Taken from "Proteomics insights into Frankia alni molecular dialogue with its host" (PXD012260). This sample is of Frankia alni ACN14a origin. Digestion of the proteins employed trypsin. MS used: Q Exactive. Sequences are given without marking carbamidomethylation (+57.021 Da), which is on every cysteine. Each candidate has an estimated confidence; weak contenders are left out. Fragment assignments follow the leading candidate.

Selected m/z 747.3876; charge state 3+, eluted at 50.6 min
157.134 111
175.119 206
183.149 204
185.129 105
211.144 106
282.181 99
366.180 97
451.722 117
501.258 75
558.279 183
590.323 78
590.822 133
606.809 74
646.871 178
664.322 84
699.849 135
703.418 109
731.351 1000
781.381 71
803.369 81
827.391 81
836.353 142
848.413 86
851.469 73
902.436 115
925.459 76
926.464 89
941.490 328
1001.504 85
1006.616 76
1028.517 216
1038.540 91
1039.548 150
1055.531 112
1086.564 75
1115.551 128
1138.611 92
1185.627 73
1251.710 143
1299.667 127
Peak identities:
ion	m/z
a2	157.134
y1	175.119
int(PL-CO)	183.149
b2	185.129
int(PL)	211.144
b3	282.181
y6++	366.180
y6	731.351
b16-H2O++	851.469
y8	941.490
y18++	1028.517
y9	1055.531
b10	1086.564
b11	1185.627
b12	1299.667
Top hit: IAPTGDRFEVVNPLPLCGER
Match probability: 90%
Elemental formula: C98H158N28O30S
Neutral mass: 2239.141 Da